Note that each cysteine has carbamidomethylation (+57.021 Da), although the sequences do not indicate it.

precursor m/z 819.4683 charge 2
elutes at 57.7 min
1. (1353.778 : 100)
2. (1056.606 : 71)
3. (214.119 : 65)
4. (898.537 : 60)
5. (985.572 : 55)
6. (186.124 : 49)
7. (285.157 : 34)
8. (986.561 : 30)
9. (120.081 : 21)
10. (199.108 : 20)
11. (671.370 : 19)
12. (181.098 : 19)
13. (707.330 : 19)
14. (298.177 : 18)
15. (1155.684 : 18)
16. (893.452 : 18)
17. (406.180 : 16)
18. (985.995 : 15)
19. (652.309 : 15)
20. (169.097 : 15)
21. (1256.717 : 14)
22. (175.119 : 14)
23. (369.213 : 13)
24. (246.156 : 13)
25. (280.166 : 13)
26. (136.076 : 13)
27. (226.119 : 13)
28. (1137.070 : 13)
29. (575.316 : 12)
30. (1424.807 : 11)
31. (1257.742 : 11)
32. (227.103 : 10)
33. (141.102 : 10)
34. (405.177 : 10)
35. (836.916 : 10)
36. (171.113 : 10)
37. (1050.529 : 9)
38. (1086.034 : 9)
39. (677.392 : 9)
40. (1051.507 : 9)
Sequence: NVAPTVASPLLSLEAR
Assignment confidence: very strong
Not ruled out: none
PTMs: none | Calculated monoisotopic mass: 1636.9148 Da | Error: +4.4 ppm | Intensity explained: 73% | Bond coverage: 10 of 15
Assigned peaks: 175.119 is y(1) | 246.156 is y(2) | 575.316 is y(5) | 898.537 is y(8) | 985.572 is y(9) | 1056.606 is y(10) | 1155.684 is y(11) | 1256.717 is y(12) | 1353.778 is y(13) | 677.392 is y(13)++ | 1424.807 is y(14) | 214.119 is b(2) | 285.157 is b(3) | 671.370 is y(6)-NH3 | 186.124 is a(2) | 141.102 is int. AP-CO | 169.097 is int. AP | 171.113 is int. VA | 181.098 is int. PT-H2O | 199.108 is int. PT | 280.166 is int. PTV-H2O | 298.177 is int. PTV | 369.213 is int. VAPT

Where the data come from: Enzyme: trypsin. For these spectra the fragmentation method was HCD.